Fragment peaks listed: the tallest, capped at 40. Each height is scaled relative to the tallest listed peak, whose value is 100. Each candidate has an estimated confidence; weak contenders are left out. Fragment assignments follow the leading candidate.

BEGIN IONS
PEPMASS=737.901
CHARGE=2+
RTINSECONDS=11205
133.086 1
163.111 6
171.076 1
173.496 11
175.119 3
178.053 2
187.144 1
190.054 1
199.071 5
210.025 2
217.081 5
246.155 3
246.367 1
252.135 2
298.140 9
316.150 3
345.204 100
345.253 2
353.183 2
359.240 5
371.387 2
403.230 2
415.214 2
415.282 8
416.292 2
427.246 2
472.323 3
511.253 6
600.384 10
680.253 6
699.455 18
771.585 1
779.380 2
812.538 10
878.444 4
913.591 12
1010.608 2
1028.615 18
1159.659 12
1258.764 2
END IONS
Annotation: 175.119 is y1 | 246.155 is y2 | 359.240 is y3 | 472.323 is y4 | 600.384 is y5 | 699.455 is y6 | 812.538 is y7 | 913.591 is y8 | 1028.615 is y9 | 1159.659 is y10 | 217.081 is b2 | 316.150 is b3 | 1010.608 is y9-H2O | 199.071 is b2-H2O | 298.140 is b3-H2O
Putative IDs:
1. ESVMDTLVQILAR [secure, 99%]
Mods: none
Intensity explained: 40%
Cleavages seen: 11 of 12
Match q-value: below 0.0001
Order taken from the database: E1-S2

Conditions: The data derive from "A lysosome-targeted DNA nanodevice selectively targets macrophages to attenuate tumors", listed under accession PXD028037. The sample was taken from Mus musculus. Digestion of the proteins employed trypsin. The peptide ions were fragmented by HCD; the mass spectrometer was Orbitrap Fusion Lumos.